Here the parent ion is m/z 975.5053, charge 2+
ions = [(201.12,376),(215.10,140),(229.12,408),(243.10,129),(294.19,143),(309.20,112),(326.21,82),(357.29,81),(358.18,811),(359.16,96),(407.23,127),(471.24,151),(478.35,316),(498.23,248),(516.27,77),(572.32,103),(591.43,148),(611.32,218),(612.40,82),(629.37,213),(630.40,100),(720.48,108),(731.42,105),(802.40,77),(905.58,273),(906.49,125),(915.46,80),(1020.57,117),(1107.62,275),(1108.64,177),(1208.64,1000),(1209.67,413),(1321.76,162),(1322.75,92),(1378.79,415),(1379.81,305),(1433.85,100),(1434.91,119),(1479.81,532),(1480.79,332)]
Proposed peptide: DLEITGITSDGQEIALFK
P(correct): 0.99
Alternative assignments: none in contention
PTMs: none
Monoisotopic mass: 1948.9993 Da
Matched intensity: 86%
Backbone bonds with an ion: 14 of 17
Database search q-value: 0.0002
Residues the ladder does not order: D1-L2, G11-Q12, F17-K18
Fragment annotation: 201.12: a2; 229.12: b2; 294.19: y2; 358.18: b3; 359.16: b3 M+1; 407.23: y3; 471.24: b4; 478.35: y4; 572.32: b5; 591.43: y5; 611.32: b6-H2O; 612.40: b6-H2O M+1; 629.37: b6; 630.40: b6 M+1; 720.48: y6; 731.42: y14-H2O 2+; 905.58: y8; 906.49: y8 M+1; 1020.57: y9; 1107.62: y10; 1108.64: y10 M+1; 1208.64: y11; 1209.67: y11 M+1; 1321.76: y12; 1322.75: y12 M+1; 1378.79: y13; 1379.81: y13 M+1; 1479.81: y14; 1480.79: y14 M+1

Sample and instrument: Sample conditions: organism: enrichment culture (Acetobacterium wieringae and Comamonas sp.); material: cells; medium: H2/bicarbonate minimal medium; treatment: isoprene; time: 10 days. enzyme=trypsin. Mass spectrometer: Orbitrap Fusion Lumos. Fragmentation method: HCD. Low-resolution MS/MS; allow 0.5 m/z on fragment masses.